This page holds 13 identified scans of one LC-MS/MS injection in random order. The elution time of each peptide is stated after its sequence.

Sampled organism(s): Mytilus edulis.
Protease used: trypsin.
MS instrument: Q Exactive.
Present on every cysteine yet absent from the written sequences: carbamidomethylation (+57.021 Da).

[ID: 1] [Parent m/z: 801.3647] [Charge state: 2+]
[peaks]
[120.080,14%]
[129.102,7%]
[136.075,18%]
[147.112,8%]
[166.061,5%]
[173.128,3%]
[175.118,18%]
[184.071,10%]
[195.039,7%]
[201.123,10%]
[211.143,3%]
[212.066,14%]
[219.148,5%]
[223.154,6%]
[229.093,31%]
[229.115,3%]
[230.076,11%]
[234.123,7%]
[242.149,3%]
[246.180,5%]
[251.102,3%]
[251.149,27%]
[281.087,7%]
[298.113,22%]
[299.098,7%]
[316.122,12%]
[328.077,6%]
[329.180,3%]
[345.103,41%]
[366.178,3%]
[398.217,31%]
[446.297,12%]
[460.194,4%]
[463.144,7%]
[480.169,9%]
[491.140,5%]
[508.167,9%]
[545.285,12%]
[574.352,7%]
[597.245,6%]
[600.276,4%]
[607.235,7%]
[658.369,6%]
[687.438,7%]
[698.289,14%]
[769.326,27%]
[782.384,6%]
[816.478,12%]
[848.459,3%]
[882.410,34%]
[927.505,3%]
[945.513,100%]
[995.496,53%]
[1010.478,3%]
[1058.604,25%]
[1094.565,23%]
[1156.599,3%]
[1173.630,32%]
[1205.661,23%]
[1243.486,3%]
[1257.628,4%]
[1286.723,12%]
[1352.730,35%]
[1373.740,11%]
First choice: DNDYVIIATCFDR (prob. 99%)
Peak annotations: {"y1": 175.12, "y4": 597.25, "y5": 698.29, "y6": 769.33, "y7": 882.41, "y8": 995.50, "y9": 1094.57, "y10": 1257.63, "b2": 230.08, "b3": 345.10, "b4": 508.17, "b5": 607.24, "b2-H2O": 212.07, "b3-NH3": 328.08, "b4-NH3": 491.14, "a4": 480.17, "imm F": 120.08, "imm Y": 136.08}
Likely co-fragmented peptide: NNSIDLEELQSLVK (2+), giving y1 147.11, b2 229.09, y2 246.18, b3 316.12, y4 446.30, y5 574.35, y6 687.44, y7 816.48, y9 1058.60, y10 1173.63, y11 1286.72, y12 1373.74
Elution time: 120.3 minutes

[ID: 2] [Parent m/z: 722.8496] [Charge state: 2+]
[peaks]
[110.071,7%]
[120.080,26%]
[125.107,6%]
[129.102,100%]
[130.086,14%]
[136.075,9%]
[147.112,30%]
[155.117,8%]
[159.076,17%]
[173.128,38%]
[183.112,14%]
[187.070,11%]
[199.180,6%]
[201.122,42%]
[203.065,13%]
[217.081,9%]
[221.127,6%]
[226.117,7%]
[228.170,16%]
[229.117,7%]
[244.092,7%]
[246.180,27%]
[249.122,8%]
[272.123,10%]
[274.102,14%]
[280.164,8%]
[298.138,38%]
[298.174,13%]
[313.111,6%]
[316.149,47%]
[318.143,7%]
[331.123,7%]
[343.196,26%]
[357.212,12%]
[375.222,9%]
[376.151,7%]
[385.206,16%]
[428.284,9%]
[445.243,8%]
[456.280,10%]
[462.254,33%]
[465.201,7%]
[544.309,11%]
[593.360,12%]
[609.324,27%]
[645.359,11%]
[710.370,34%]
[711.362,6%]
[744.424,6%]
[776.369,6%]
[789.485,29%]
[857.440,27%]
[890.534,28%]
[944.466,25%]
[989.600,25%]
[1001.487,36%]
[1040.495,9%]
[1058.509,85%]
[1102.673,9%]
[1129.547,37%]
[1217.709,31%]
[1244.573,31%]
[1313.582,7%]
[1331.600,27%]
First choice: LSDAGGSFTFSEVK (prob. 99%)
Peak annotations: {"y1": 147.11, "y2": 246.18, "y3": 375.22, "y4": 462.25, "y5": 609.32, "y6": 710.37, "y7": 857.44, "y8": 944.47, "y9": 1001.49, "y10": 1058.51, "y11": 1129.55, "y12": 1244.57, "y13": 1331.60, "b2": 201.12, "b3": 316.15, "y1-H2O": 129.10, "y1-NH3": 130.09, "y3-H2O": 357.21, "y10-H2O": 1040.50, "b2-H2O": 183.11, "b3-H2O": 298.14, "a2": 173.13, "internal DA-CO": 159.08, "internal DA": 187.07, "internal SD": 203.07, "internal SE": 217.08, "internal FT-CO": 221.13, "internal EV": 229.12, "internal DAG": 244.09, "internal FT": 249.12, "internal SDA": 274.10, "internal SDAG": 331.12, "imm F": 120.08}
Likely co-fragmented peptide: VKDIVTPVTFVVK (2+), giving b2 228.17, b3 343.20, b4 456.28, y5 593.36, y7 789.49, y8 890.53, y9 989.60, y11 1217.71
Elution time: 81.9 minutes

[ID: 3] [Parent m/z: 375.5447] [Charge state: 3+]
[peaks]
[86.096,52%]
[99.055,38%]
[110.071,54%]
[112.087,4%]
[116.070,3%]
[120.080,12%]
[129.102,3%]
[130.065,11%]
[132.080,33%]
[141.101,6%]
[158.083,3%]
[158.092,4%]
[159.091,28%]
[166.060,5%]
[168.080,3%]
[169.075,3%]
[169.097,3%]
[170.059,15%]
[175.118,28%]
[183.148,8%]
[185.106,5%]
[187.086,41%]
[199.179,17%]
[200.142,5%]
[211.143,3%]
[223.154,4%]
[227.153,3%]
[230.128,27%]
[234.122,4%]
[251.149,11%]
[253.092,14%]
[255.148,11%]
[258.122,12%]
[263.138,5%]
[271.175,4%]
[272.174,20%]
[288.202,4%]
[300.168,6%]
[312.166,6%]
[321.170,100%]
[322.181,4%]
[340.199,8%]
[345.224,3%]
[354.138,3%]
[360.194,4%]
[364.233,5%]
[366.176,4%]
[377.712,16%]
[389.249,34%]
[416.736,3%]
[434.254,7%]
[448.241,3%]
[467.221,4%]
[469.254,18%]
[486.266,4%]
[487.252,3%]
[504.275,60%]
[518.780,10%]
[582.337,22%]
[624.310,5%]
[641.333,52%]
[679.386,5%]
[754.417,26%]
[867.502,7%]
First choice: AWLLHDTLR (prob. 99%)
Peak annotations: {"y1": 175.12, "y2": 288.20, "y3": 389.25, "y4": 504.28, "y5": 641.33, "y5++": 321.17, "y6": 754.42, "y6++": 377.71, "y7": 867.50, "y7++": 434.25, "b2": 258.12, "y1-NH3": 158.09, "y2-NH3": 271.18, "y4-H2O": 486.27, "y4-NH3": 487.25, "y5-NH3": 624.31, "y5-H2O++": 312.17, "y8-NH3++": 518.78, "a2": 230.13, "internal LH-CO": 223.15, "internal LH": 251.15, "internal HD": 253.09, "internal WL-CO": 272.17, "internal WL": 300.17, "internal HDT": 354.14, "internal LLH": 364.23, "internal LHD": 366.18, "internal LHDT": 467.22, "imm L/I": 86.10, "imm H": 110.07, "imm R-NH3": 112.09, "imm W": 159.09}
Elution time: 74.7 minutes

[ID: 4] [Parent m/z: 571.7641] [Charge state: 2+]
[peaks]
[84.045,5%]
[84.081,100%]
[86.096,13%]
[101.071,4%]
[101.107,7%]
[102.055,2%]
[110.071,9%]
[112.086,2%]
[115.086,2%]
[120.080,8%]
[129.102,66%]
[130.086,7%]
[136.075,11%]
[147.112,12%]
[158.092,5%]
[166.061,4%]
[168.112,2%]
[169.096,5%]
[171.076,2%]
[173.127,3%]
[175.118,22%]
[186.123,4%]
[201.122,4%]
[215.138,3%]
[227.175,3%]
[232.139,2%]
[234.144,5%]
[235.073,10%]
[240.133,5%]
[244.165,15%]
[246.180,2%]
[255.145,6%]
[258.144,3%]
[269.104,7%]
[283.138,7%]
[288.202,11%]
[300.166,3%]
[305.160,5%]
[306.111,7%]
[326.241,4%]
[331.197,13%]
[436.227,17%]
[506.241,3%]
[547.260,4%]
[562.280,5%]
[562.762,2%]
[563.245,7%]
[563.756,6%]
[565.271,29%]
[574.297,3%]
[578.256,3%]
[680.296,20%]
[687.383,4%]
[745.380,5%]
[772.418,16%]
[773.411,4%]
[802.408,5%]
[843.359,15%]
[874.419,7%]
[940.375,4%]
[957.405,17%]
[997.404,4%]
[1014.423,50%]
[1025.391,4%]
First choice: KGNYDEGFGR (prob. 99%)
Peak annotations: {"y1": 175.12, "y2": 232.14, "y4": 436.23, "y5": 565.27, "y5++": 283.14, "y6": 680.30, "y7": 843.36, "y8": 957.41, "y9": 1014.42, "b2": 186.12, "b3": 300.17, "b5": 578.26, "y1-NH3": 158.09, "y5-H2O": 547.26, "y8-NH3": 940.38, "y9-NH3": 997.40, "b2-H2O": 168.11, "b2-NH3": 169.10, "a1": 101.11, "parent-H2O++": 562.76, "parent-NH3++": 563.25, "imm E-H2O": 84.05, "imm K-NH3": 84.08, "imm E": 102.06, "imm R-NH3": 112.09, "imm F": 120.08, "imm Y": 136.08}
Elution time: 29.9 minutes

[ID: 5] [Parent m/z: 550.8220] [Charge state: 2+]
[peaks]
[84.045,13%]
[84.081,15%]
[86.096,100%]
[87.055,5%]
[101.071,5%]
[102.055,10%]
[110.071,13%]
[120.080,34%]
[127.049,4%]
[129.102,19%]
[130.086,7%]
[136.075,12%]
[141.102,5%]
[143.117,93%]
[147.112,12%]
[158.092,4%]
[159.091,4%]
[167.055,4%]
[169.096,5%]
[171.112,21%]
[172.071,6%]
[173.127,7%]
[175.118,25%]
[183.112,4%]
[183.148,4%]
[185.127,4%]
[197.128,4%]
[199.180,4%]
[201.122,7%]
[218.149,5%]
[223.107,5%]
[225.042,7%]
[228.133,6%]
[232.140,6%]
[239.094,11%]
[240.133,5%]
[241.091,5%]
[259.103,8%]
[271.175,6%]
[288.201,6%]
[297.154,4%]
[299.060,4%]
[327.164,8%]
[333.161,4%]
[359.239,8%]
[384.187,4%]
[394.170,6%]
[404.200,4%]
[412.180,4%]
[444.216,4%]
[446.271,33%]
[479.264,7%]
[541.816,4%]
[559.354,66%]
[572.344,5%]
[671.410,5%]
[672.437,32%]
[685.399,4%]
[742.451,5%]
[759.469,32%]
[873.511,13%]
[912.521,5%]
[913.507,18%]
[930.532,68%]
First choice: GIGNSILSAIR (prob. 99%)
Peak annotations: {"y1": 175.12, "y2": 288.20, "y3": 359.24, "y4": 446.27, "y5": 559.35, "y6": 672.44, "y7": 759.47, "y8": 873.51, "y9": 930.53, "b2": 171.11, "b3": 228.13, "y1-NH3": 158.09, "y2-NH3": 271.18, "y9-H2O": 912.52, "y9-NH3": 913.51, "b5-NH3": 412.18, "a2": 143.12, "parent-H2O++": 541.82, "internal GN": 172.07, "internal SI-CO": 173.13, "internal SI-H2O": 183.11, "internal AI": 185.13, "internal SI": 201.12, "internal GNS-H2O": 241.09, "internal GNS": 259.10, "imm L/I": 86.10, "imm N": 87.06}
Elution time: 90.5 minutes

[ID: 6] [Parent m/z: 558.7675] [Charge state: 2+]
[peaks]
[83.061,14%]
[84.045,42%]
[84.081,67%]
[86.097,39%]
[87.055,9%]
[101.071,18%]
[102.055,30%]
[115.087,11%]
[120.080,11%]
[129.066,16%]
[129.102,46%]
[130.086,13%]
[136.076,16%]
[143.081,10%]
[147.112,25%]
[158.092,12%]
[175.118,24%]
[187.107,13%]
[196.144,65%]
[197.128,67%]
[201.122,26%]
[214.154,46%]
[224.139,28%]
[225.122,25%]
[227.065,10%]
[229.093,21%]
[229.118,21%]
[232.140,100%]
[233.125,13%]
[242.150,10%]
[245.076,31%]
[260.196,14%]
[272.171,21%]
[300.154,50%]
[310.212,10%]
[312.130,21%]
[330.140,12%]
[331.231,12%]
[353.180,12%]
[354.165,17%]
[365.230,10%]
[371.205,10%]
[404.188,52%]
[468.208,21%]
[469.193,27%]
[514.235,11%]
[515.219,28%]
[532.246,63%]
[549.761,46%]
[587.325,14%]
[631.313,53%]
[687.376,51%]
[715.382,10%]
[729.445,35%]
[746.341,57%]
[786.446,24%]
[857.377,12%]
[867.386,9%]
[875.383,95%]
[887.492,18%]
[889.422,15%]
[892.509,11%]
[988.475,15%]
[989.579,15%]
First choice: QLEDVQGDGR (prob. 99%)
Peak annotations: {"y1": 175.12, "y2": 232.14, "y4": 404.19, "y5": 532.25, "y6": 631.31, "y7": 746.34, "y8": 875.38, "y9": 988.48, "b2": 242.15, "y1-NH3": 158.09, "y3-NH3": 330.14, "y5-H2O": 514.24, "y5-NH3": 515.22, "y8-H2O": 857.38, "b2-H2O": 224.14, "b2-NH3": 225.12, "b3-H2O": 353.18, "b3-NH3": 354.17, "b4-H2O": 468.21, "b4-NH3": 469.19, "b8-H2O": 867.39, "a1": 101.07, "a2": 214.15, "parent-H2O++": 549.76, "internal ED-H2O": 227.07, "internal ED": 245.08, "imm E-H2O": 84.05, "imm L/I": 86.10, "imm E": 102.06}
Elution time: 33.1 minutes

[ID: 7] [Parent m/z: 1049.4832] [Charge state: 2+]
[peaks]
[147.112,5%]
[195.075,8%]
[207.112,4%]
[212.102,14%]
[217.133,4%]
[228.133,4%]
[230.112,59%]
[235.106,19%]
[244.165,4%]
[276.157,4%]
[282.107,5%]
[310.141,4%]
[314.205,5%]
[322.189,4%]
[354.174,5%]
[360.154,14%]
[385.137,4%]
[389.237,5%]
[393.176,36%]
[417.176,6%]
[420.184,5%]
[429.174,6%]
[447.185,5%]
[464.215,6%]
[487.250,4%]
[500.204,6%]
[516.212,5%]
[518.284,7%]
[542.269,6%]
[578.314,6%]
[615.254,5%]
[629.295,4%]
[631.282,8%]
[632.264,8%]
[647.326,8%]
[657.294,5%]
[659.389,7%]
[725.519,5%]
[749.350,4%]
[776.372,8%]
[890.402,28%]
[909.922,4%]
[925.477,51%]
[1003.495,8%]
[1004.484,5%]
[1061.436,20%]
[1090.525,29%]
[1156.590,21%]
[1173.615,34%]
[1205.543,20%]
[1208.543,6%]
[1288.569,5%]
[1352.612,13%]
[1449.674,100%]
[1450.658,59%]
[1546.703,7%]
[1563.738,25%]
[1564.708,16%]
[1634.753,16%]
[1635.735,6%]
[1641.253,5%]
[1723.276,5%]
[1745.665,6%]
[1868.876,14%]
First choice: TQYAANPFDSINEEEIEK (prob. 99%)
Peak annotations: {"y1": 147.11, "y2": 276.16, "y3": 389.24, "y4": 518.28, "y5": 647.33, "y6": 776.37, "y7": 890.40, "y8": 1003.50, "y9": 1090.53, "y10": 1205.54, "y11": 1352.61, "y12": 1449.67, "y13": 1563.74, "y14": 1634.75, "y16": 1868.88, "b2": 230.11, "b3": 393.18, "b4": 464.22, "b11": 1208.54, "y13-NH3": 1546.70, "b2-H2O": 212.10, "b4-NH3": 447.19, "b6-H2O": 631.28, "b6-NH3": 632.26, "internal YA-CO": 207.11, "internal IN": 228.13, "internal YA": 235.11, "internal PFD": 360.15, "internal YAAN": 420.18}
Elution time: 98.3 minutes

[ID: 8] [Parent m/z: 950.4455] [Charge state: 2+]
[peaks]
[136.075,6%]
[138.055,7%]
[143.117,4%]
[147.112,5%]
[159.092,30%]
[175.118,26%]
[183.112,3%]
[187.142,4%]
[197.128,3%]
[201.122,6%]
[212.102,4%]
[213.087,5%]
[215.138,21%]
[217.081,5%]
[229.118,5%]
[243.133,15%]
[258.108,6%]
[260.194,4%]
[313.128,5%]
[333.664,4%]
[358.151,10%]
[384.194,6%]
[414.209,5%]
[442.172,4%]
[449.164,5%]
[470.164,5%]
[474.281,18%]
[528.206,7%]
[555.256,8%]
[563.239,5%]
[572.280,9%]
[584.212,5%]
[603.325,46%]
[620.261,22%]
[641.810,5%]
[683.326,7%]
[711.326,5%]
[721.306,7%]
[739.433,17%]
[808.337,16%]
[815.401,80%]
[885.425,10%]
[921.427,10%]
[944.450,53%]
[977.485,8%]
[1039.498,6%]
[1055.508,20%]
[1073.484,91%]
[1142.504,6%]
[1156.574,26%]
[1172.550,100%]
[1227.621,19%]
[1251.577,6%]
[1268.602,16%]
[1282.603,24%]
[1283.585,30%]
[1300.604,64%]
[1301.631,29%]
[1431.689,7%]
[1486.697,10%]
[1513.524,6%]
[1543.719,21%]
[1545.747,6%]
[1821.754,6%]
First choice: IENGWQVEEPDEWLR (prob. 99%)
Peak annotations: {"y1": 175.12, "y3": 474.28, "y4": 603.33, "y6": 815.40, "y7": 944.45, "y8": 1073.48, "y9": 1172.55, "y10": 1300.60, "y11": 1486.70, "y12": 1543.72, "b2": 243.13, "y10-H2O": 1282.60, "y10-NH3": 1283.59, "y10-H2O++": 641.81, "a2": 215.14, "internal VE-CO": 201.12, "internal PD": 213.09, "internal VE": 229.12, "internal NGW": 358.15, "internal WQV": 414.21, "internal PDEW": 528.21, "imm W": 159.09}
Elution time: 119.9 minutes

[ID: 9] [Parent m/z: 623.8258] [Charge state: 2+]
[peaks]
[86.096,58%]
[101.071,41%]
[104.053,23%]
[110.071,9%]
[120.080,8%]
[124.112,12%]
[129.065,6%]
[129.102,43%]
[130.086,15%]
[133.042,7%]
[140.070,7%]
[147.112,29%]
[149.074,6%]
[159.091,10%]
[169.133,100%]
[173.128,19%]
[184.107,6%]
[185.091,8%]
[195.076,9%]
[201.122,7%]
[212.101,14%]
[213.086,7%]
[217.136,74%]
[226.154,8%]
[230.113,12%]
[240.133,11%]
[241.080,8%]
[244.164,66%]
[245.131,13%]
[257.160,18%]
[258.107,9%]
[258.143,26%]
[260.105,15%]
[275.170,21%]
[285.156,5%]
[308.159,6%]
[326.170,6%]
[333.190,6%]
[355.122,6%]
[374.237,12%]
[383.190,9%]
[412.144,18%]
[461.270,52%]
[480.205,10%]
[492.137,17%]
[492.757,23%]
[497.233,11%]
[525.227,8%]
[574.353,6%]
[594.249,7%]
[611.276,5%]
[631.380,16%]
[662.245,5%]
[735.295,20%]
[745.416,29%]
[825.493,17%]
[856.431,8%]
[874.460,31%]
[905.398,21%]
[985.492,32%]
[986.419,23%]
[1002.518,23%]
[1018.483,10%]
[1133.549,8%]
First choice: LMQENGISVQK (prob. 99%)
Peak annotations: {"y1": 147.11, "y2": 275.17, "y3": 374.24, "y4": 461.27, "y5": 574.35, "y6": 631.38, "y7": 745.42, "y8": 874.46, "y9": 1002.52, "y10": 1133.55, "b2": 245.13, "y1-H2O": 129.10, "y1-NH3": 130.09, "y2-H2O": 257.16, "y2-NH3": 258.14, "y9-NH3": 985.49, "y9-H2O++": 492.76, "a2": 217.14, "internal IS-CO": 173.13, "internal IS": 201.12, "internal QE-CO": 230.11, "internal QE": 258.11, "internal MQ": 260.11, "internal NGI": 285.16, "imm L/I": 86.10, "imm Q": 101.07, "imm M": 104.05}
Elution time: 46.5 minutes

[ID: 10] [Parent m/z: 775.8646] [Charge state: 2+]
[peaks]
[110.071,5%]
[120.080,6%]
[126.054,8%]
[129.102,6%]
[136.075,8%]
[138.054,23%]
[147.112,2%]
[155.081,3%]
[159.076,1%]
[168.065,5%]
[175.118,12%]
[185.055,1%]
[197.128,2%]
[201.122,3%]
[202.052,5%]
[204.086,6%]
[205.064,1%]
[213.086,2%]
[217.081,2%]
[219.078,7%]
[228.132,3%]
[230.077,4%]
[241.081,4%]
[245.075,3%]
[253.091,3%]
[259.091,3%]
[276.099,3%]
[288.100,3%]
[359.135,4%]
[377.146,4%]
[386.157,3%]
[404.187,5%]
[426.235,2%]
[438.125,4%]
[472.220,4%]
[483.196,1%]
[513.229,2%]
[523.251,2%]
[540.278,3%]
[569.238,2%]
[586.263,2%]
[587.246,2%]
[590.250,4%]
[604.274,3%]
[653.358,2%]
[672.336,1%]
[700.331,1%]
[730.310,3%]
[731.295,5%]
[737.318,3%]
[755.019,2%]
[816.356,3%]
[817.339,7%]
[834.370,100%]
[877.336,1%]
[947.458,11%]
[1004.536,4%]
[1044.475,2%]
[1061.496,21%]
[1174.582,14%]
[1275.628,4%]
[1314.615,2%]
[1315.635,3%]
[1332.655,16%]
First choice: AM[Oxidation]GTLNIPFGENDR (prob. 99%)
Peak annotations: {"y1": 175.12, "y3": 404.19, "y5": 590.25, "y6": 737.32, "y7": 834.37, "y8": 947.46, "y9": 1061.50, "y10": 1174.58, "y11": 1275.63, "y12": 1332.66, "b2": 219.08, "b3": 276.10, "b4": 377.15, "b6": 604.27, "y7-H2O": 816.36, "y7-NH3": 817.34, "y9-NH3": 1044.48, "b2-CH4SO": 155.08, "b4-H2O": 359.14, "b5-CH4SO": 426.24, "b5-H2O": 472.22, "b6-CH4SO": 540.28, "b6-H2O": 586.26, "b6-NH3": 587.25, "b7-CH4SO": 653.36, "b7-NH3": 700.33, "internal GT": 159.08, "internal M[Oxidation]G": 205.06, "internal LN": 228.13, "internal ND": 230.08, "imm F": 120.08}
Elution time: 86.9 minutes

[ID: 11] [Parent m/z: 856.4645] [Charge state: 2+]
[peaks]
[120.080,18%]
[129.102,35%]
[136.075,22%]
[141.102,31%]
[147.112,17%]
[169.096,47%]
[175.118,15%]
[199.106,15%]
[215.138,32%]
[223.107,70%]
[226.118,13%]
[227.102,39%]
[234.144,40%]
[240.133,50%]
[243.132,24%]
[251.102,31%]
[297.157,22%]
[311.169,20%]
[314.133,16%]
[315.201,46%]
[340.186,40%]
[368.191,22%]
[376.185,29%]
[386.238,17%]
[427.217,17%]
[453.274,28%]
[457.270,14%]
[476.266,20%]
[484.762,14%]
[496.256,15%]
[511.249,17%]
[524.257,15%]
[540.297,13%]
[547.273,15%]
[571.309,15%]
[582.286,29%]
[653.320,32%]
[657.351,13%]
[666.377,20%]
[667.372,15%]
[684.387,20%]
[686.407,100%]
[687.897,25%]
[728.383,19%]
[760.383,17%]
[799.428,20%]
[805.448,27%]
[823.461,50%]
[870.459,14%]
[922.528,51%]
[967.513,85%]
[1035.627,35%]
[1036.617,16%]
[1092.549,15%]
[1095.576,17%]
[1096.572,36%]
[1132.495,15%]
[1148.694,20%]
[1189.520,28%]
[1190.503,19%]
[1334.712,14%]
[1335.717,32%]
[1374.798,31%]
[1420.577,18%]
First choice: SYSPELIVHPILESK (prob. 99%)
Peak annotations: {"y1": 147.11, "y2": 234.14, "y4": 476.27, "y6": 686.41, "y7": 823.46, "y8": 922.53, "y9": 1035.63, "y10": 1148.69, "y12": 1374.80, "y12++": 687.90, "b2": 251.10, "y1-H2O": 129.10, "y7-H2O": 805.45, "b12-H2O++": 666.38, "a2": 223.11, "internal SPE": 314.13, "internal PEL": 340.19, "internal SPEL": 427.22, "internal PILES": 540.30, "imm Y": 136.08}
Elution time: 90.6 minutes

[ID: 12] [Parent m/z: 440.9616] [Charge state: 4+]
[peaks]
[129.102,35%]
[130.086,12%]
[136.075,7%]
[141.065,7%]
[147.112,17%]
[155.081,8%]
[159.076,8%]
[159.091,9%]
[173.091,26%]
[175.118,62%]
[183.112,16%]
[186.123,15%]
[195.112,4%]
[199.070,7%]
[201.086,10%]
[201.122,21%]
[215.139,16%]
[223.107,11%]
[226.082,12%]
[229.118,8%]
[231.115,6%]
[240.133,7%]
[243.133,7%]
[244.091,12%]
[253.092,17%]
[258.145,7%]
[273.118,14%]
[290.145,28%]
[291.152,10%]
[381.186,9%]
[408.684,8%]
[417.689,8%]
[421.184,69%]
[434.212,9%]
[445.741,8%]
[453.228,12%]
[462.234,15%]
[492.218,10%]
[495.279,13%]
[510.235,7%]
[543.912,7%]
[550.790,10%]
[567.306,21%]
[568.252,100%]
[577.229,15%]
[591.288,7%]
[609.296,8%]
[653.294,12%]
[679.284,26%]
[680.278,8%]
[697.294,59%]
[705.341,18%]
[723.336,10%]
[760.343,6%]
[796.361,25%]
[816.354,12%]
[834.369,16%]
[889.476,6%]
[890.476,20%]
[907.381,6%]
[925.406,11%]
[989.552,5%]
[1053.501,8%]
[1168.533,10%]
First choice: IENVHDKEVEFMDR (prob. 99%)
Peak annotations: {"y1": 175.12, "y2": 290.15, "y3": 421.18, "y4": 568.25, "y5": 697.29, "y6": 796.36, "y7": 925.41, "y8": 1053.50, "y9": 1168.53, "y10++": 653.29, "b2": 243.13, "y2-NH3": 273.12, "y5-H2O": 679.28, "a2": 215.14, "internal EV-CO": 201.12, "internal EN-H2O": 226.08, "internal EV": 229.12, "internal KE-H2O": 240.13, "internal EN": 244.09, "internal HD": 253.09, "internal KE": 258.15, "internal HDK": 381.19}
Elution time: 60.5 minutes

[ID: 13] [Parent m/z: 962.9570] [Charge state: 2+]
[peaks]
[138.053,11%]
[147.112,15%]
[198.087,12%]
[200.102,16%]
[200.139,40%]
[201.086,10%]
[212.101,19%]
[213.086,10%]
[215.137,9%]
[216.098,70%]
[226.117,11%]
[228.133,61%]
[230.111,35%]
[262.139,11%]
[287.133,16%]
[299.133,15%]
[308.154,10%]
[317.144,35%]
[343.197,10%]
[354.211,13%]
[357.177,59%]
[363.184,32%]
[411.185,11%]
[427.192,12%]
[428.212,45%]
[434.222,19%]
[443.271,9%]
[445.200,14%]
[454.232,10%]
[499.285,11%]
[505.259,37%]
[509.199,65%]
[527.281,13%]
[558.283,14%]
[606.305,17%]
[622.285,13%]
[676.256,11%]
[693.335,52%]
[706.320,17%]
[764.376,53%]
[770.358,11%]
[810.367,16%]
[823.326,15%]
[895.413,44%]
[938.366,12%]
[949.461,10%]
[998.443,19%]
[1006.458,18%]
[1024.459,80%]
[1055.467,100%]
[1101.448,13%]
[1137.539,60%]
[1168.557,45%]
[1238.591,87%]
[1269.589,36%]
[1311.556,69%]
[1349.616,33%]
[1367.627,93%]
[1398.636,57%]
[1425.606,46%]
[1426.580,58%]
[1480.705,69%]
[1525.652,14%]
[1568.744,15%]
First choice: TNTQLETLEMASTAATDK (prob. 99%)
Peak annotations: {"y1": 147.11, "y2": 262.14, "y3": 363.18, "y4": 434.22, "y5": 505.26, "y6": 606.31, "y7": 693.34, "y8": 764.38, "y9": 895.41, "y10": 1024.46, "y11": 1137.54, "y12": 1238.59, "y13": 1367.63, "y14": 1480.71, "b2": 216.10, "b3": 317.14, "b4": 445.20, "b5": 558.28, "y10-H2O": 1006.46, "y13-H2O": 1349.62, "b2-H2O": 198.09, "b3-H2O": 299.13, "b4-H2O": 427.19, "b7-H2O": 770.36, "internal TQ-H2O": 212.10, "internal TL": 215.14, "internal TQ": 230.11, "internal TQL": 343.20}
Likely co-fragmented peptide: NLEAVETLGSTSTICSDK (2+), giving b2 228.13, b3 357.18, b4 428.21, y4 509.20, b5 527.28, y5 622.29, y7 810.37, y9 998.44, y10 1055.47, y12 1269.59, y13 1398.64, y15 1568.74
Elution time: 89.1 minutes